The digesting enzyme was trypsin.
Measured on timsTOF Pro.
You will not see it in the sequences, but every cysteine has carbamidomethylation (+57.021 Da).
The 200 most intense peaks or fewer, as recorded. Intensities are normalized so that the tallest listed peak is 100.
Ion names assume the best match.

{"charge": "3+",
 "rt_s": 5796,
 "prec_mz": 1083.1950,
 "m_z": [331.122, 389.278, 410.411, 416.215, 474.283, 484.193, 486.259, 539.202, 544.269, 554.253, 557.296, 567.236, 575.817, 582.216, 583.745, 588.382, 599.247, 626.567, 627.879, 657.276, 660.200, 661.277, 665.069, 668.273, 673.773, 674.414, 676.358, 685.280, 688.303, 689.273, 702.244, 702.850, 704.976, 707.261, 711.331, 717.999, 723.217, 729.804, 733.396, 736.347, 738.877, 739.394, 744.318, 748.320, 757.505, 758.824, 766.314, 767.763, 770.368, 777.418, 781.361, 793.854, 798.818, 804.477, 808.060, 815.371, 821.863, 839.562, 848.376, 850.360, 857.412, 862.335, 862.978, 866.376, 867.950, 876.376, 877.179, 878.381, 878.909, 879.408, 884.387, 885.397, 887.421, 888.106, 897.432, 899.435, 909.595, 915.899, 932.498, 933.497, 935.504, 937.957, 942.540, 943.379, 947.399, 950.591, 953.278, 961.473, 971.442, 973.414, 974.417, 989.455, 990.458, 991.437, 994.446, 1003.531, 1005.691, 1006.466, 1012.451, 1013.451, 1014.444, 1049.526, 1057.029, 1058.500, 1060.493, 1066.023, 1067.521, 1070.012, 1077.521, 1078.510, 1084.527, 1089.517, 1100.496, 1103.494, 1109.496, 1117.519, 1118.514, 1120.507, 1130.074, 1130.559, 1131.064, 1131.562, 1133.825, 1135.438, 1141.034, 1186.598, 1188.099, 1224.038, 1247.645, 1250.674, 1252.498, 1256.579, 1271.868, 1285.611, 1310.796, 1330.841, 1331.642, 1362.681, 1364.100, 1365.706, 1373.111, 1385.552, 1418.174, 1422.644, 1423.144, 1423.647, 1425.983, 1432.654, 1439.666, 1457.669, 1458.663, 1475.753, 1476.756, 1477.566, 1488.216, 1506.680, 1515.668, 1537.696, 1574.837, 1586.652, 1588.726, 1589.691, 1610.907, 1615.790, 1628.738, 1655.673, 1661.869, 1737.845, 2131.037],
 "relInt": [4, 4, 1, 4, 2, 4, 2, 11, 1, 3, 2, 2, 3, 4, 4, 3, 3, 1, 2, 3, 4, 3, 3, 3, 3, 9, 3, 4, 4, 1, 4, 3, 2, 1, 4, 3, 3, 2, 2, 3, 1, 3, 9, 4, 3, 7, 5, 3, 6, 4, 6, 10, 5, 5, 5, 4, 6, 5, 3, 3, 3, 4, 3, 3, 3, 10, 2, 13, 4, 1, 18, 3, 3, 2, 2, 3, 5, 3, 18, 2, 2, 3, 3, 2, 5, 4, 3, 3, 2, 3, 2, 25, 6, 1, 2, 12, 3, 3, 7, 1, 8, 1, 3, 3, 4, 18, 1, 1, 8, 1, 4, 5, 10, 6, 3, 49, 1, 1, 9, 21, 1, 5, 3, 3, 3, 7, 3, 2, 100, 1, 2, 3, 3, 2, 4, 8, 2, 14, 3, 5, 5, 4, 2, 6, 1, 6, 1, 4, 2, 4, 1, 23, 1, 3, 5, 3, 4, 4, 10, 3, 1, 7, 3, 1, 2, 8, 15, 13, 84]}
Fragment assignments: y6 = 674.414, y8 = 932.498, y9 = 1003.531, y11 = 1247.645, y12 = 1362.681, y13 = 1475.753, y14 = 1574.837, y15 = 1661.869, y20 = 2131.037, y20(2+) = 1066.023, y21(2+) = 1130.074, y22(2+) = 1186.598, b8 = 876.376, b9 = 989.455, b10 = 1117.519, b14 = 1515.668, y20-H2O(2+) = 1057.029, b5-NH3 = 484.193, b9-H2O = 971.442, b10-NH3 = 1100.496, a8 = 848.376, a10 = 1089.517, precursor-NH3(3+) = 1077.521, NES internal = 331.122, PFAEES internal = 661.277, y8 M+1 = 933.497, b9 M+1 = 990.458, b10 M+1 = 1118.514, y13 M+1 = 1476.756
Top hit: GINESDM(ox)ILQPDDAASVLDPFAEESTVIVR
Est. probability: 90%
Chemical formula: C139H223N35O52S; Mass error: +0.9 ppm; Intensity explained: 47%; Bonds covered: 12 of 29; Measured neutral mass: 3246.563 Da